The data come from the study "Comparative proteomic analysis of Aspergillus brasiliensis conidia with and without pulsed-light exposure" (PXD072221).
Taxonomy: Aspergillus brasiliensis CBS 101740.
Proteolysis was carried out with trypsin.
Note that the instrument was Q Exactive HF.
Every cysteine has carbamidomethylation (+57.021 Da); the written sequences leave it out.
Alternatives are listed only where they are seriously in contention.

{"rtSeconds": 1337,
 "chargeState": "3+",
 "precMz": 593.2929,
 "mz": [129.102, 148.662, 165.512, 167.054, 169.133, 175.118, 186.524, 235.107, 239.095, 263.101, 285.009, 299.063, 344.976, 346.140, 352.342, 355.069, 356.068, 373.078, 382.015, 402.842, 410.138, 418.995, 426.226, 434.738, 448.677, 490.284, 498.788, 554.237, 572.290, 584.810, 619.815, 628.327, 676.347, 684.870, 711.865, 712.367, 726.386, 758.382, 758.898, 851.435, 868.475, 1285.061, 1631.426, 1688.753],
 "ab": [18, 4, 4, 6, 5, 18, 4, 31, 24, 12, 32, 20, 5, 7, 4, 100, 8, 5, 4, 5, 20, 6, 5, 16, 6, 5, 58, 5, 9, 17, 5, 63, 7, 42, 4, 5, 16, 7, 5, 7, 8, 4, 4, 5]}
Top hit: DFM[+15.9949]LSGDKPPNAASRR 0.90
Mods: oxidation on M3; Formula: C74H120N24O25S; Monoisotopic mass: 1776.8577 Da; Error: -0.5 ppm; Bonds covered: 7 of 15; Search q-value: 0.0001; From protein: linoleate 8R-lipoxygenase (ASPBRDRAFT_127895, A0A1L9UH05); Organism: Aspergillus brasiliensis; Precursor neutral mass: 1776.857 Da; Stretches of unproven order: D1-F2, G6-D7, P9-R15
Assignments:
175.118,y(1)
868.475,y(8)
434.738,y(8)^2
498.788,y(9)^2
584.810,y(11)^2
628.327,y(12)^2
684.870,y(13)^2
758.382,y(14)^2
263.101,b(2)
410.138,b(3)
851.435,y(8)-17
426.226,y(8)-17^2
619.815,y(12)-17^2
676.347,y(13)-17^2
726.386,y(14)-64^2
346.140,b(3)-64
235.107,a(2)